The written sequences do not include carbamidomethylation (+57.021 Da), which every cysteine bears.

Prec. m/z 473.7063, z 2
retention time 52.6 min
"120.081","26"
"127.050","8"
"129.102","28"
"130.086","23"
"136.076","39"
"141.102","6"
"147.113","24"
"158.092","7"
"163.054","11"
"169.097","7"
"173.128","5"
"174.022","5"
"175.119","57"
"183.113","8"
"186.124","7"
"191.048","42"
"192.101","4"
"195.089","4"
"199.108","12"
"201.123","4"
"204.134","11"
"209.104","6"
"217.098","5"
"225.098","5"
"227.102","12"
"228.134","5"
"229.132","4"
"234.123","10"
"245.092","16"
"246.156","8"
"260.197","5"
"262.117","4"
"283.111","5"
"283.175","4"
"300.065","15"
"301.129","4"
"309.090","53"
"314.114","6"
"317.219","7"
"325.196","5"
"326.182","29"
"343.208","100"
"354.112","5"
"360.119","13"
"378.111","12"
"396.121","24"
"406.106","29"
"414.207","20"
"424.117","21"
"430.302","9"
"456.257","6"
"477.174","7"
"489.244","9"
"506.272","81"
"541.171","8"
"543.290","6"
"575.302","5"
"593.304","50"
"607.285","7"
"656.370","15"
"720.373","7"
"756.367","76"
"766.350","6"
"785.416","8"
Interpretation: [Carbamyl]-M[Oxidation]YSYPAR (99%)
Modifications: carbamylation on the N-terminus and oxidation on M1
Formula: C41H59N11O13S
Source protein: Heterogeneous nuclear ribonucleoproteins C1/C2 (HNRNPC, P07910)
Species: Homo sapiens
Measured neutral mass: 945.398 Da
Marked peaks: immonium Y at 136.076; internal PA-CO at 141.102; y(1)-NH3 at 158.092; a(1) at 163.054; internal PA at 169.097; y(1) at 175.119; b(1) at 191.048; y(2)-NH3 at 229.132; y(2) at 246.156; y(3)-H2O at 325.196; y(3)-NH3 at 326.182; y(3) at 343.208; b(2) at 354.112; y(4)-NH3 at 489.244; y(4) at 506.272; y(5) at 593.304; y(6) at 756.367

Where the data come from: Material from Homo sapiens was analysed. Recorded for this sample: run type: fraction series; strain: HEK293; material: cells; dose: 250 µg peptide; fraction: 06. Enzyme: trypsin. Fragmentation technique: HCD.